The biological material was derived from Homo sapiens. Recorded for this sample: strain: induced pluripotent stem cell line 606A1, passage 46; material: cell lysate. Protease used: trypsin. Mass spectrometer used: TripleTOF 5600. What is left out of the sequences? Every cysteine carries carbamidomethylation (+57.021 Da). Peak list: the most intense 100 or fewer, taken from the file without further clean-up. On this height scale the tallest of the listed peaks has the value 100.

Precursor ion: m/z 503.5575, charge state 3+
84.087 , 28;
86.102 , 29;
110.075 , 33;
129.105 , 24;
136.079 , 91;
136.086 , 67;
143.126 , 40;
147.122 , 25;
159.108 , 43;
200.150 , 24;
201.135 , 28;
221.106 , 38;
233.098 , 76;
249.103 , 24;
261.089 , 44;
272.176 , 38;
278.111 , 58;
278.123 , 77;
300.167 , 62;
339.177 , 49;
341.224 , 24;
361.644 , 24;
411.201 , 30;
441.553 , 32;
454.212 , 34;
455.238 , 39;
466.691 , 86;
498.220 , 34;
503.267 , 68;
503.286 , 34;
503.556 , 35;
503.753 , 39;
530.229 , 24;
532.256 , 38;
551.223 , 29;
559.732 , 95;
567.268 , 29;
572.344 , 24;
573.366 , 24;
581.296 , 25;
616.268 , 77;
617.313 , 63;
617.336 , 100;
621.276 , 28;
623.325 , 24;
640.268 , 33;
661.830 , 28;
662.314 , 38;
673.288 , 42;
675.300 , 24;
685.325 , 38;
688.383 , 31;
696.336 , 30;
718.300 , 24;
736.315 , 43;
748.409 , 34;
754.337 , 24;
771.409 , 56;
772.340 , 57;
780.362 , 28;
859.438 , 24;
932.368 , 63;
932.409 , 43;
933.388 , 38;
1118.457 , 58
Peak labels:
136.079,imm(Y)
261.089,b2-NH3
278.111,b2
455.238,y4
466.691,y8^2
503.556,precursor^3
551.223,y9-NH3^2
559.732,y9^2
616.268,y10^2
673.288,y11^2
685.325,y6
754.337,y7-H2O
772.340,y7
932.368,y8
1118.457,y9
ID: YNIWCSTEHGNK [99%]
Modifications: only the fixed ones
Error: -0.5 ppm
Matched intensity: 31%
Bonds covered: 7 of 11
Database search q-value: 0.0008
Species: Homo sapiens